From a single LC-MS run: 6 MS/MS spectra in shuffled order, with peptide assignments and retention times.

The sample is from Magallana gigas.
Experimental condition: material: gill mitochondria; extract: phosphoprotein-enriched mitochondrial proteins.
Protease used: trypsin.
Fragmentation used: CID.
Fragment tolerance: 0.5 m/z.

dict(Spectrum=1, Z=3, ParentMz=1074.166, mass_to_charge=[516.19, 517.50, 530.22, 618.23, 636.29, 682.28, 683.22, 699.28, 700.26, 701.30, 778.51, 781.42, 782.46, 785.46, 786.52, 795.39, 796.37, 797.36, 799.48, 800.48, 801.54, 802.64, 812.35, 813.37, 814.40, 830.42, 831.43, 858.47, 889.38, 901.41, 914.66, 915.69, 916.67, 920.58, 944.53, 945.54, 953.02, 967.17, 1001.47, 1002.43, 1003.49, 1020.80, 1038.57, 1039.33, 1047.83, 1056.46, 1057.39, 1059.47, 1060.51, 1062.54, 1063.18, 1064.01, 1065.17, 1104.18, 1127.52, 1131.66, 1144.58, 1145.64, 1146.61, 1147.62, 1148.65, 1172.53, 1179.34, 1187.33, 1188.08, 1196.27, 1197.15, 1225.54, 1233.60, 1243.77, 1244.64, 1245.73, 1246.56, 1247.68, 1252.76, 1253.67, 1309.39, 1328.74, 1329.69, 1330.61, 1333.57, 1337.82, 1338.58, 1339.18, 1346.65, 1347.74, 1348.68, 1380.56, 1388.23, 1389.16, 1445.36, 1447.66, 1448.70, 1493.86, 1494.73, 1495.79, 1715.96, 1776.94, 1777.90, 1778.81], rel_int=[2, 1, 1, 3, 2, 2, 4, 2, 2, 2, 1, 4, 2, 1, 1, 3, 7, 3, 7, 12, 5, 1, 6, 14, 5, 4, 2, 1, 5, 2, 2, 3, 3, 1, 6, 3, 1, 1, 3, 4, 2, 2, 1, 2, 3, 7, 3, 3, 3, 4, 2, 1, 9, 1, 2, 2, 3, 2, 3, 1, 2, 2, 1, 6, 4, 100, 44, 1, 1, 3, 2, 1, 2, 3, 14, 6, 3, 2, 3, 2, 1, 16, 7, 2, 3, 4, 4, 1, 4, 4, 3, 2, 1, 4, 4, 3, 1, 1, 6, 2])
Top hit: C(+57.02)GNNTGLIPSNYVDQNTEAIDYPLHEASK
P(correct): 0.99
Other contenders: -
Matched peaks: 781.42 [y7], 944.53 [y8], 1059.47 [y9], 1196.27 [y21(2+)], 1252.76 [y22(2+)], 1309.39 [y23(2+)], 1337.82 [y24(2+)], 1388.23 [y25(2+)], 1445.36 [y26(2+)], 830.42 [b8], 700.26 [b7-17], 812.35 [b8-18], 813.37 [b8-17], 782.46 [y7 isotope], 814.40 [b8-17 isotope], 831.43 [b8 isotope], 945.54 [y8 isotope]
RT (min): 107.4

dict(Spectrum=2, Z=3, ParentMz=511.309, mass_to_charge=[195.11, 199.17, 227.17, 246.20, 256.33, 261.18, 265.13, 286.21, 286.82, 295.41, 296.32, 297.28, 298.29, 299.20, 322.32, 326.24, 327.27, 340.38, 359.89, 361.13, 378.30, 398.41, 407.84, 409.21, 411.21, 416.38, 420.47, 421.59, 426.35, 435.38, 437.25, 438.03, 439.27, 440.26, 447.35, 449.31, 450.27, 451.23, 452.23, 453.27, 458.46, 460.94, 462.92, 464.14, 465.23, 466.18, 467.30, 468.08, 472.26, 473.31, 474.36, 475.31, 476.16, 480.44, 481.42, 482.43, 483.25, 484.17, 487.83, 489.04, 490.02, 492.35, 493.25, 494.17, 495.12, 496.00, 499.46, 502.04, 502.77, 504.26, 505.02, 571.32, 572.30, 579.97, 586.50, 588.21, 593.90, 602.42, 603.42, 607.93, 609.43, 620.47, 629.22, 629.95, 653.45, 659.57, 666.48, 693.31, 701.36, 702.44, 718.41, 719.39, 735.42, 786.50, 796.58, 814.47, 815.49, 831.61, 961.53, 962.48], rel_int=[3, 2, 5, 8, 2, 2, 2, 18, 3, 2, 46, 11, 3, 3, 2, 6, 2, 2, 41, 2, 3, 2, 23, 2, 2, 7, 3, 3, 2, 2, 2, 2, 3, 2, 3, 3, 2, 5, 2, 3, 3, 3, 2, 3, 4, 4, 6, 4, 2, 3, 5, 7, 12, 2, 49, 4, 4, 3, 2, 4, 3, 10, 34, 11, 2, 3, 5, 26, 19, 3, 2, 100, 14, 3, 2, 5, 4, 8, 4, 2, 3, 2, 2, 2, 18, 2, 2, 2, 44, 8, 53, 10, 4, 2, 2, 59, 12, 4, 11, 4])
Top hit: ILFLDVLFPLDVK
P(correct): 0.99
Other contenders: -
Matched peaks: 246.20 [y2], 474.36 [y4], 571.32 [y5], 286.21 [y5(2+)], 718.41 [y6], 359.89 [y6(2+)], 653.45 [y11(2+)], 227.17 [b2], 602.42 [b5], 701.36 [b6], 814.47 [b7], 407.84 [b7(2+)], 961.53 [b8], 481.42 [b8(2+)], 572.30 [y5 isotope], 603.42 [b5 isotope], 702.44 [b6 isotope], 719.39 [y6 isotope], 815.49 [b7 isotope], 962.48 [b8 isotope]
RT (min): 159.7

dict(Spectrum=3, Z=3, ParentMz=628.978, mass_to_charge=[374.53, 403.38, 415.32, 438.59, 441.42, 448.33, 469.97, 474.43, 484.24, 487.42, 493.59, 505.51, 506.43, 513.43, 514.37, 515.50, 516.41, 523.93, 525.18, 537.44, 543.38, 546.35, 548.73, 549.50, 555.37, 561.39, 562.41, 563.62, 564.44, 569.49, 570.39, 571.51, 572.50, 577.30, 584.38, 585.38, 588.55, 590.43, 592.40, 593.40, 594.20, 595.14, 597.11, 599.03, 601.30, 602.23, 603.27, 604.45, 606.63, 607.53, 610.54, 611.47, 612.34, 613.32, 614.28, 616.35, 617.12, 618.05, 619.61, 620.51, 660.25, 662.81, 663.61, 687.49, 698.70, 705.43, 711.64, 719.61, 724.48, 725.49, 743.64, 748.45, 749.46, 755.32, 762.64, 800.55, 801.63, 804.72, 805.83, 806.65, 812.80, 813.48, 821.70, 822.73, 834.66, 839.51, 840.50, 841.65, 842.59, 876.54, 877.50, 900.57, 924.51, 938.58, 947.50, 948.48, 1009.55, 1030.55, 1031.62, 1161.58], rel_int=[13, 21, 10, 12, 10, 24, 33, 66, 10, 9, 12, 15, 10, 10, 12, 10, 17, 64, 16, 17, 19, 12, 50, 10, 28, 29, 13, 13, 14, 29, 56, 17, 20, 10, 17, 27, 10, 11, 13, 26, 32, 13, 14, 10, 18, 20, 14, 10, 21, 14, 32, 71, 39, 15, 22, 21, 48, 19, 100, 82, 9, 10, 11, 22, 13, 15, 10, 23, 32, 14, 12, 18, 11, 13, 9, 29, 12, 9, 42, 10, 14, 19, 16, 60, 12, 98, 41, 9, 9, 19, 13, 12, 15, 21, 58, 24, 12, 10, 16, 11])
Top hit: IEYNVEQAVDYIETAK
P(correct): 0.99
Other contenders: -
Matched peaks: 448.33 [y4], 561.39 [y5], 724.48 [y6], 839.51 [y7], 938.58 [y8], 469.97 [y8(2+)], 1009.55 [y9], 505.51 [y9(2+)], 569.49 [y10(2+)], 748.45 [b6], 876.54 [b7], 947.50 [b8], 474.43 [b8(2+)], 523.93 [b9(2+)], 1161.58 [b10], 719.61 [b12(2+)], 834.66 [b14(2+)], 543.38 [y5-18], 562.41 [y5 isotope], 725.49 [y6 isotope], 749.46 [b6 isotope], 840.50 [y7 isotope], 877.50 [b7 isotope], 948.48 [b8 isotope]
RT (min): 132.0

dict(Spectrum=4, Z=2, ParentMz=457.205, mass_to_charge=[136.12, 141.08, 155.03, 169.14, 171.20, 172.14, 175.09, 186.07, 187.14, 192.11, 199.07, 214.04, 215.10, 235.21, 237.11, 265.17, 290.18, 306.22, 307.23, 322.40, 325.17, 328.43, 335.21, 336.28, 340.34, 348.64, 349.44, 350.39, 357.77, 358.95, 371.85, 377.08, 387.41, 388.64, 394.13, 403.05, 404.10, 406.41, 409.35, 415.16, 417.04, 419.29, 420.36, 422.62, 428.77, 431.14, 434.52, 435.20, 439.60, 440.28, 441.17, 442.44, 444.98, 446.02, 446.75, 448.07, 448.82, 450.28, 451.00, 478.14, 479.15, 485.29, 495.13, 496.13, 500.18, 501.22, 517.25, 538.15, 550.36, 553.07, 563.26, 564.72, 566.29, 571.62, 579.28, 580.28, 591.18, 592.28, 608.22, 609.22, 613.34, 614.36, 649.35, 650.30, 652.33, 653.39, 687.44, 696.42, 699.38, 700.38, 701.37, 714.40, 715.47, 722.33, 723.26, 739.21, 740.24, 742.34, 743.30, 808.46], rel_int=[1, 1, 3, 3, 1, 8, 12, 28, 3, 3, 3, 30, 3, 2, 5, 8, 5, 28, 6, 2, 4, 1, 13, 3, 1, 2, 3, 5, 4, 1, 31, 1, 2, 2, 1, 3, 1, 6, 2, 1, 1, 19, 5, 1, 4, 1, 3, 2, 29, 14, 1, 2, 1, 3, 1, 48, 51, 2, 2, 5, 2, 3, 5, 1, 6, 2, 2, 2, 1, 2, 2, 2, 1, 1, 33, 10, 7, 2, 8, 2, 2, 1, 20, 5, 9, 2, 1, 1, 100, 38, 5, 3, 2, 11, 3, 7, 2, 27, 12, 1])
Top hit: GNYC(+57.02)IMR
P(correct): 0.99
Other contenders: -
Matched peaks: 175.09 [y1], 306.22 [y2], 419.29 [y3], 579.28 [y4], 290.18 [y4(2+)], 742.34 [y5], 371.85 [y5(2+)], 172.14 [b2], 335.21 [b3], 495.13 [b4], 608.22 [b5], 739.21 [b6], 155.03 [b2-17], 478.14 [b4-17], 591.18 [b5-17], 722.33 [b6-17], 448.07 [precursor-18(2+)], 420.36 [y3 isotope], 479.15 [b4-17 isotope], 496.13 [b4 isotope], 580.28 [y4 isotope], 592.28 [b5-17 isotope], 609.22 [b5 isotope], 723.26 [b6-17 isotope], 740.24 [b6 isotope], 743.30 [y5 isotope]
RT (min): 40.5

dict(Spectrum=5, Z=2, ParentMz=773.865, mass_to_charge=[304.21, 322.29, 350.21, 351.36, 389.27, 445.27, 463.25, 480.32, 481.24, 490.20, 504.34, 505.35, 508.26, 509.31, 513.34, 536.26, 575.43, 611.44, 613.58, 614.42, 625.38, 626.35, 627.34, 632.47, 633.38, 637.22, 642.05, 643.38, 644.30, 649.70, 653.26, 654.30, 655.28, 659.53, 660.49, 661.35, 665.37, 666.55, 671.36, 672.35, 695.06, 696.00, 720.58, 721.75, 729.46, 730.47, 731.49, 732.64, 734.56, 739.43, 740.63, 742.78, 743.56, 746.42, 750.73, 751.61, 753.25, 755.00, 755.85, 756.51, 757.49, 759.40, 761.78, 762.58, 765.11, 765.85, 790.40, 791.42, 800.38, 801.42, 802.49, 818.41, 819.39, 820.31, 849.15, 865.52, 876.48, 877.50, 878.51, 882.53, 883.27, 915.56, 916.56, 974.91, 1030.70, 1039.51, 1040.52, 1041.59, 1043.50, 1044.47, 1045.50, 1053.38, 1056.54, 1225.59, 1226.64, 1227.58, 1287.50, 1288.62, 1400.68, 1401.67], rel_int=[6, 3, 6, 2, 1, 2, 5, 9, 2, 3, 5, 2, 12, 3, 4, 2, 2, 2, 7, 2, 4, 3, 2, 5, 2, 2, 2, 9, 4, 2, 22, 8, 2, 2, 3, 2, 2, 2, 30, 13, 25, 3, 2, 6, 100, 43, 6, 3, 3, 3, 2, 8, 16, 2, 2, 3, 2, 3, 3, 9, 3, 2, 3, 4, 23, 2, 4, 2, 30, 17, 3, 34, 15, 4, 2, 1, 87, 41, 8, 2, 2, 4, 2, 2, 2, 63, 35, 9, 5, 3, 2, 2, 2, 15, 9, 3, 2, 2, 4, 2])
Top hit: GTYWYFPGADELK
P(correct): 0.99
Other contenders: -
Matched peaks: 389.27 [y3], 504.34 [y4], 575.43 [y5], 632.47 [y6], 729.46 [y7], 876.48 [y8], 1039.51 [y9], 1225.59 [y10], 695.06 [y11(2+)], 322.29 [b3], 508.26 [b4], 671.36 [b5], 818.41 [b6], 915.56 [b7], 1043.50 [b9], 1400.68 [b12], 304.21 [b3-18], 490.20 [b4-18], 653.26 [b5-18], 800.38 [b6-18], 480.32 [a4], 643.38 [a5], 790.40 [a6], 765.11 [precursor-18(2+)], 505.35 [y4 isotope], 509.31 [b4 isotope], 633.38 [y6 isotope], 672.35 [b5 isotope], 730.47 [y7 isotope], 801.42 [b6-18 isotope], 819.39 [b6 isotope], 877.50 [y8 isotope], 916.56 [b7 isotope], 1040.52 [y9 isotope], 1044.47 [b9 isotope], 1226.64 [y10 isotope], 1401.67 [b12 isotope]
RT (min): 125.2

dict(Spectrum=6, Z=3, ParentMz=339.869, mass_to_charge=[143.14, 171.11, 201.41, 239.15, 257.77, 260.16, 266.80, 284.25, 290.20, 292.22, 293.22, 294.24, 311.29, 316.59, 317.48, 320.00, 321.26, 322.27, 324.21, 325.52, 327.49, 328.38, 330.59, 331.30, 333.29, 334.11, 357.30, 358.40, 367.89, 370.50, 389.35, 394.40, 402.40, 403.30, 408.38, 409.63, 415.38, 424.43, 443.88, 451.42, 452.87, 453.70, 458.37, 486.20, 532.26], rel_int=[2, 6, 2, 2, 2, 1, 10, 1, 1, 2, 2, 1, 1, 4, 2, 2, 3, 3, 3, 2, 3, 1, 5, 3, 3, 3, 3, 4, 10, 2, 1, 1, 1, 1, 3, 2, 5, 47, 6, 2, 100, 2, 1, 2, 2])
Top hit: LGLSDGSIKK
P(correct): 0.99
Other contenders: -
Matched peaks: 266.80 [y5(2+)], 324.21 [y6(2+)], 367.89 [y7(2+)], 424.43 [y8(2+)], 452.87 [y9(2+)], 171.11 [b2], 486.20 [b5], 143.14 [a2]
RT (min): 35.3